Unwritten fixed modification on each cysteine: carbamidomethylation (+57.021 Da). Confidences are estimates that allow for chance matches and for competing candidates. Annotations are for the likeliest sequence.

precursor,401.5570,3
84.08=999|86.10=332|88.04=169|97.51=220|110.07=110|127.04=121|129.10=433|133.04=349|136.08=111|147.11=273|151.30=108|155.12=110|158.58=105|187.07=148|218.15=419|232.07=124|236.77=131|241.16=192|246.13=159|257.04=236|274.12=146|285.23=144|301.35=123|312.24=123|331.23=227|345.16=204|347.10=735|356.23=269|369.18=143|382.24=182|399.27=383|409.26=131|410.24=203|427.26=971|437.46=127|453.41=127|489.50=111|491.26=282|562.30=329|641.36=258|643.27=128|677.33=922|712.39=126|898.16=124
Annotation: 147.11 (y1) | 218.15 (y2) | 331.23 (y3) | 491.26 (y4) | 562.30 (y5) | 677.33 (y6) | 356.23 (b3) | 427.26 (b4) | 641.36 (b6) | 712.39 (b7) | 129.10 (y1-H2O) | 409.26 (b4-H2O) | 410.24 (b4-NH3) | 399.27 (a4) | 187.07 (int(DA)) | 232.07 (int(AC)) | 274.12 (int(CI)) | 345.16 (int(ACI)) | 347.10 (int(DAC)) | 84.08 (imm K-NH3) | 86.10 (imm L/I) | 88.04 (imm D) | 133.04 (imm C(cam))
Putative IDs:
* KLNAVDACIAK | 99%
Theoretical neutral mass: 1201.6489 Da
Explained intensity: 74%
Bond coverage: 8 of 10
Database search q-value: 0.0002
Precursor neutral mass: 1201.649 Da
Stretches of unproven order: K1-N3

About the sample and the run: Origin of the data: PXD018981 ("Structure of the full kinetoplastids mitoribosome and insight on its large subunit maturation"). Organisms in this study: Leishmania tarentolae and Trypanosoma cruzi cruzi. Cleavage enzyme: trypsin. The spectra were recorded on Q Exactive.